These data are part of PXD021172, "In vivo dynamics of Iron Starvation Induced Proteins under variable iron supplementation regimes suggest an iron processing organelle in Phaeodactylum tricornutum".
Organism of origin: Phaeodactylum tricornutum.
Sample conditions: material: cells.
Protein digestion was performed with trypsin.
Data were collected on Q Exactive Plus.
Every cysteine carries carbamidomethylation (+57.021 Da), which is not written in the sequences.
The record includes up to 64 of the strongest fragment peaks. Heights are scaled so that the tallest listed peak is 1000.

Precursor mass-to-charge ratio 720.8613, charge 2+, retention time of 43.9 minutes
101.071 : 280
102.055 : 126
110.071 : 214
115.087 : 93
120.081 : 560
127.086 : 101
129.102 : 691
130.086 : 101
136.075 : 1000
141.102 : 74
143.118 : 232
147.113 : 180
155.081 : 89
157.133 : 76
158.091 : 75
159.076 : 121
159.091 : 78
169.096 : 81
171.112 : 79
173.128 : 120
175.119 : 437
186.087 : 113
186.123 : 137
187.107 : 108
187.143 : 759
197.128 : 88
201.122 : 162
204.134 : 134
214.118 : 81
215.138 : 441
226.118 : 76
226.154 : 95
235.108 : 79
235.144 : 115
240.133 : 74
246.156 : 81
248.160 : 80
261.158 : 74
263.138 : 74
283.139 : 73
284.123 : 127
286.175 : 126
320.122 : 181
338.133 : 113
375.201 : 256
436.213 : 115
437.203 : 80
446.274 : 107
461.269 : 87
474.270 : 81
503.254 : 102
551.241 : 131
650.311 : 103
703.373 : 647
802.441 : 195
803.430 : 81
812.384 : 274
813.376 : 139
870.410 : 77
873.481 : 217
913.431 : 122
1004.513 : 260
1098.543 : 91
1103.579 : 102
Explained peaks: y1 +R (175.119) | y6 (703.373) | y7 +V (802.441) | y8 +A (873.481) | y9 +M (1004.513) | y10 +V (1103.579) | b3 +SSY (338.133) | b4 +V (437.203) | y1-NH3 (158.091) | b3-H2O (320.122) | imm. Q (101.071) | imm. E (102.055) | imm. Y (136.075)
Proposed peptides:
1. SSYVMAVGIEQTR, high, 99%
Modifications: none; Share of listed intensity explained: 32%; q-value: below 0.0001; Measured neutral mass: 1439.708 Da; Residues the ladder does not order: S1-Y3, G8-T12